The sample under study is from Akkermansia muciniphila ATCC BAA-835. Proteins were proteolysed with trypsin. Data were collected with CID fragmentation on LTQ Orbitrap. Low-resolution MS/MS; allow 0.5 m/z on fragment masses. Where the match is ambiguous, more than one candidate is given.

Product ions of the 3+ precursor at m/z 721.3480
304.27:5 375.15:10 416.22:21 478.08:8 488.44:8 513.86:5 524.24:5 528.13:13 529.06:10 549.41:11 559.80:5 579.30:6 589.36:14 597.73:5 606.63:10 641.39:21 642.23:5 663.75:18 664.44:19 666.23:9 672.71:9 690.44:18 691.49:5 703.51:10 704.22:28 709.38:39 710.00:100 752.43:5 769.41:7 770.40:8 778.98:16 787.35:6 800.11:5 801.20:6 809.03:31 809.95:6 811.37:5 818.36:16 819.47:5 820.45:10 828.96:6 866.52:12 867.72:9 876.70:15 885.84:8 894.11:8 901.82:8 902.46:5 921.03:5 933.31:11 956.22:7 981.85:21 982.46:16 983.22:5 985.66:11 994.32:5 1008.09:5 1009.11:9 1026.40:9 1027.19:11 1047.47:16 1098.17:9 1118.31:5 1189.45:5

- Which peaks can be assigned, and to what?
  304.27 [y(2)+]; 375.15 [y(3)+]; 488.44 [y(4)+]; 589.36 [y(5)+]; 690.44 [y(6)+]; 818.36 [y(7)+]; 933.31 [y(8)+]; 1047.47 [y(9)+]; 524.24 [y(9)++]; 1118.31 [y(10)+]; 559.80 [y(10)++]; 1189.45 [y(11)+]; 752.43 [y(14)++]; 809.03 [y(15)++]; 866.52 [y(16)++]; 901.82 [y(17)++]; 981.85 [y(18)++]; 994.32 [b(19)++]; 528.13 [b(5)-H2O+]; 769.41 [b(7)-H2O+]; 770.40 [b(7)-NH3+]; 1026.40 [b(10)-H2O+]; 549.41 [b(11)-H2O++]; 663.75 [b(13)-H2O++]; 985.66 [b(19)-H2O++]; 691.49 [y(6)+ M+1]; 819.47 [y(7)+ M+1]

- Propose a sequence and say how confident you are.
  QAC[Carbamidomethyl]ADLKADAANDQTTLAER
Confidence: confident
Other contenders: none

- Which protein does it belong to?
  SSS sodium solute transporter superfamily (Amuc_0970, B2UQR7), residues 498 to 517.

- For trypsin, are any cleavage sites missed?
  1; cleavage was missed after K7.